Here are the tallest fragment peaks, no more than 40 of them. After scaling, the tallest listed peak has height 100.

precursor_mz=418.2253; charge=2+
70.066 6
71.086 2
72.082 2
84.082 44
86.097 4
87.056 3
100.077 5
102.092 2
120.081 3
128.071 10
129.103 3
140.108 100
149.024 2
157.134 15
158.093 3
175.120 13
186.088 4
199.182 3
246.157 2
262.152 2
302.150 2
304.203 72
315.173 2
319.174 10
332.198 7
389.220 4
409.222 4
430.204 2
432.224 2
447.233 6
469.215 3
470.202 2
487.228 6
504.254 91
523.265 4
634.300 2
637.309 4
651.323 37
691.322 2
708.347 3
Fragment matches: 120.081 is Imm-F | 157.134 is a1 | 158.093 is y1-NH3 | 175.120 is y1 | 186.088 is internal-GQ | 262.152 is y2 | 302.150 is y3-NH3 | 304.203 is a2 | 315.173 is b2-NH3 | 319.174 is y3 | 332.198 is b2 | 389.220 is b3 | 409.222 is precursor-H2O++ | 430.204 is y4-NH3 | 447.233 is y4 | 487.228 is y5-NH3 | 504.254 is y5 | 634.300 is y6-NH3 | 651.323 is y6
Possible sequences:
  K[Propionyl]FGQGSR, 0.55
  [Propionyl]-KFGQGSR, 0.30
Too few site-determining ions to place the modification firmly.
From protein: Small ribosomal subunit protein uS14 (RPS29, P62273); Protein positions: 13-19; Precursor neutral mass: 834.436 Da

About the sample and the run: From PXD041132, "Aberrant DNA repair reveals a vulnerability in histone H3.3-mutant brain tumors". Organism: Homo sapiens. Conditions of this sample: strain: U2OS; material: cells (histone gel bands from total extract). Proteins were digested with trypsin. Recorded with HCD fragmentation (instrument: Q Exactive HF).